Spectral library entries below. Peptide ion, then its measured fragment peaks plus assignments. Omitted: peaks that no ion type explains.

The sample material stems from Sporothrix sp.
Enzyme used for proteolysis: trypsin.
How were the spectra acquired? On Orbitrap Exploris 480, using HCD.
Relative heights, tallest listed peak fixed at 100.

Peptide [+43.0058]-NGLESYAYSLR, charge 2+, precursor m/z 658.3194
  [136.076]=100 imm Y
  [158.056]=19 b1
  [158.093]=12 y1-17
  [175.119]=59 y1
  [197.069]=13 b2-18
  [215.078]=64 b2
  [311.134]=16 b3-17
  [328.161]=13 b3
  [375.237]=13 y3
  [538.302]=23 y4
  [591.324]=12 y5-18
  [609.339]=39 y5
  [772.399]=33 y6
  [859.429]=66 y7
  [970.472]=13 y8-18
  [988.473]=73 y8
  [1158.579]=19 y10
Conf.: probable, 85%

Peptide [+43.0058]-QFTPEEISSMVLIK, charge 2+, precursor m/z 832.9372
  [120.081]=34 imm F
  [129.102]=19 y1-18
  [130.086]=8 y1-17
  [144.077]=23 a1
  [147.113]=24 y1
  [171.113]=6 int TP-28
  [172.072]=100 b1
  [173.129]=7 int IS-28
  [199.108]=13 int TP
  [201.124]=9 int IS
  [227.102]=23 int PE
  [260.197]=9 y2
  [319.140]=47 b2
  [356.146]=20 int PEE
  [373.281]=9 y3
  [403.163]=7 b3-17
  [420.188]=11 b3
  [469.229]=14 int PEEI
  [623.343]=17 y11^2
  [777.458]=20 y7
  [890.542]=11 y8
  [1019.586]=14 y9
  [1148.629]=9 y10
  [1245.677]=60 y11
  [1346.724]=7 y12
  [1493.795]=9 y13
Conf.: probable, 90%